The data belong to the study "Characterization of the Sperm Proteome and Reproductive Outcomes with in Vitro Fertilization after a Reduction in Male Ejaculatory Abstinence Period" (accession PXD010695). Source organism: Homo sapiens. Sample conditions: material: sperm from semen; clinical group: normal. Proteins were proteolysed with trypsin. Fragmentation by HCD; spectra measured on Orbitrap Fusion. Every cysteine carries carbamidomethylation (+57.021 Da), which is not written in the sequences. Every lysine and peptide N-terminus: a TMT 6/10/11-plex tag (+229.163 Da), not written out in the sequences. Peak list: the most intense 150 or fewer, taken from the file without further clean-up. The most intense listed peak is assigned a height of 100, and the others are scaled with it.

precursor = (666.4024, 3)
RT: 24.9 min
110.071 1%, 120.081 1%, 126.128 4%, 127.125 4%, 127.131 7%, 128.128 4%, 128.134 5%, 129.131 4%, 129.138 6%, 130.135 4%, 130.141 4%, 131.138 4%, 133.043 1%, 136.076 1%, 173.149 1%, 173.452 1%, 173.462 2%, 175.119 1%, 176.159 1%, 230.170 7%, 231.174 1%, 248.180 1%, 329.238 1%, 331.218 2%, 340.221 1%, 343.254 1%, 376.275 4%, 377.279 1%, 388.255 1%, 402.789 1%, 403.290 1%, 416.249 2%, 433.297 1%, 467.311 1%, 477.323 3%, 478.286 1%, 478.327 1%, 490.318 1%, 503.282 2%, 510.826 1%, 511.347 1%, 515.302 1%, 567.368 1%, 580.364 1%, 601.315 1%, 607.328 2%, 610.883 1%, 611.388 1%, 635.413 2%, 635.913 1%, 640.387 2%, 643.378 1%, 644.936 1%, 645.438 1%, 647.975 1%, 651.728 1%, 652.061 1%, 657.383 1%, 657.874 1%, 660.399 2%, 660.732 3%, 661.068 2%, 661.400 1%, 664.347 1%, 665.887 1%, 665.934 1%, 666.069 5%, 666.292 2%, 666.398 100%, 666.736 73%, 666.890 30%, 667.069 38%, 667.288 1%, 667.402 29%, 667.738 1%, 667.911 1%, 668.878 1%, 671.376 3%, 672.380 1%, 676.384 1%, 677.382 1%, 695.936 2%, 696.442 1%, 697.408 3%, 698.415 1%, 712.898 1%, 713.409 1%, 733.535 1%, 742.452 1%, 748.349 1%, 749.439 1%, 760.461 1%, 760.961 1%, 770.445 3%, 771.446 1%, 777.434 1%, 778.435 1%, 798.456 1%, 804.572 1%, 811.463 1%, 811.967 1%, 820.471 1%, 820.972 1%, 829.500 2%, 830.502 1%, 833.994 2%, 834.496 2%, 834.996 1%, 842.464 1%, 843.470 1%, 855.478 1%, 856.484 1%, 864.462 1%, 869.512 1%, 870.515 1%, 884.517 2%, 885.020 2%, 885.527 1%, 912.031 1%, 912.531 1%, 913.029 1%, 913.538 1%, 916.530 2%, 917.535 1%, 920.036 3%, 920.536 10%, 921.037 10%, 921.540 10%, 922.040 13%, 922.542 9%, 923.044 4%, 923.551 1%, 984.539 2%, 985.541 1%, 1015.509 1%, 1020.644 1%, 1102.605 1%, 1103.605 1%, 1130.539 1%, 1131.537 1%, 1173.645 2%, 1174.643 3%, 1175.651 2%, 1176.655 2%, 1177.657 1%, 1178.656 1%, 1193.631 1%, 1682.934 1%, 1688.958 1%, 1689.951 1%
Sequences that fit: {"TFEGLSLSEAKK": "99%"}
PTMs: only the fixed ones; Elemental formula: C82[13C]12H156N17[15N]3O26; Calculated monoisotopic mass: 1996.1813 Da; Cleavages seen: 11 of 11; Protein's organism: Homo sapiens
Interpreted peaks: 120.081 imm. F; 126.128 reporter; 127.125 reporter; 127.131 reporter; 128.128 reporter; 128.134 reporter; 129.131 reporter; 129.138 reporter; 130.135 reporter; 130.141 reporter; 131.138 reporter; 230.170 tag ion; 231.174 tag ion M+1; 331.218 b1; 376.275 y1; 377.279 y1 M+1; 402.789 y3 2+; 403.290 y3 2+ M+1; 467.311 y4 2+; 478.286 b2; 510.826 y5 2+; 567.368 y6 2+; 607.328 b3; 610.883 y7 2+; 611.388 y7 2+ M+1; 660.399 parent-H2O 3+; 660.732 parent-H2O 3+ M+1; 661.068 parent-H2O 3+ M+2; 661.400 parent-H2O 3+ M+3; 664.347 b4; 666.398 parent 3+; 666.736 parent 3+ M+1; 667.069 parent 3+ M+2; 667.402 parent 3+ M+3; 695.936 y9 2+; 696.442 y9 2+ M+1; 733.535 y2; 749.439 a5; 760.461 y10 2+; 760.961 y10 2+ M+1; 777.434 b5; 778.435 b5 M+1; 804.572 y3; 811.463 b11 2+; 811.967 b11 2+ M+1; 833.994 y11 2+; 834.496 y11 2+ M+1; 834.996 y11 2+ M+2; 864.462 b6; 1020.644 y5; 1193.631 b9
Likely interfering peptide: LPACVVDCGTGYTK, 3+, precursor 667.02. Ions: 477.323 y2; 511.347 b3; 640.387 y3; 671.376 b4; 697.408 y4; 770.445 b5; 798.456 y5; 855.478 y6; 869.512 b6; 984.539 b7; 1015.509 y7; 1130.539 y8